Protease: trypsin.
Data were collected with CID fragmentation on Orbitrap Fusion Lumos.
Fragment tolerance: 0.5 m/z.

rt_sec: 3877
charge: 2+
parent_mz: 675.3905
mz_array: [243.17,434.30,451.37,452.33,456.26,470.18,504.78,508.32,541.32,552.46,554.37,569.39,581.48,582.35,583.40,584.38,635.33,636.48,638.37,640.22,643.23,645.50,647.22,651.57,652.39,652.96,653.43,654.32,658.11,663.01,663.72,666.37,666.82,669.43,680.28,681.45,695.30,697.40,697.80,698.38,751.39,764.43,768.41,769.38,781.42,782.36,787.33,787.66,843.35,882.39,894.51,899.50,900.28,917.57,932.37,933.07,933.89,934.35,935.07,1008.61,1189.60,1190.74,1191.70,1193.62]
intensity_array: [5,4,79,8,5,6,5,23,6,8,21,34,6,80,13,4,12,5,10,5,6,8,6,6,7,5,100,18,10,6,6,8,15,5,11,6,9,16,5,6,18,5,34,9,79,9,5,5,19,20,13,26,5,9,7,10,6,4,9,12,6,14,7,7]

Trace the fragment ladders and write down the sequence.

In neutral form, the 2+ precursor at m/z 675.3905 has a mass of 1348.766 Da.

y series from the C-terminal end, starting value H2O + H+ (19.018):
y1 451.37: +432.35 = K(+304.21)
y2 582.35: +130.98 = M
y3 653.43: +71.08 = A
y4 781.42: +127.99 = Q
y5 894.51: +113.09 = L/I
y6 1008.61: +114.10 = N
The whole peptide (MH+) lies 341.16 above the last y ion, matching an unread stretch

b series, read from the N-terminus, starting from a proton (1.007):
b2 243.17: +242.16 = possibly E + L/I, or N + Q (order not shown)
b4 456.26: +213.09 = possibly G + R, or N + V (order not shown)
b5 569.39: +113.13 = L/I
b6 697.40: +128.01 = Q
b7 768.41: +71.01 = A
b8 899.50: +131.09 = M
From the last b ion to the whole peptide (MH+ - H2O): 432.26 = K(+304.21)

Given the precursor mass, the b ion at 243.17 and the y ion at 1008.61 break bonds that are 99.00 apart: V

Partial sequence: {242.16}VNLQAMK(+304.21). Each L may be isoleucine.

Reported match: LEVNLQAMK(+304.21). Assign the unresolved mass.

The gap of 242.16 is LE, calculated 242.127.
Its calculated mass is 1348.771 Da, and the precursor gives 1348.766.

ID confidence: high
Ions assigned: 451.37 y1+ | 582.35 y2+ | 653.43 y3+ | 781.42 y4+ | 894.51 y5+ | 1008.61 y6+ | 504.78 y6++ | 554.37 y7++ | 243.17 b2+ | 456.26 b4+ | 569.39 b5+ | 697.40 b6+ | 768.41 b7+ | 899.50 b8+ | 434.30 y1-NH3+ | 635.33 y3-H2O+ | 764.43 y4-NH3+ | 751.39 b7-NH3+ | 882.39 b8-NH3+ | 541.32 a5+ | 669.43 a6+ | 666.37 prec-H2O++ | 452.33 y1+ 13C | 583.40 y2+ 13C | 654.32 y3+ 13C | 769.38 b7+ 13C | 782.36 y4+ 13C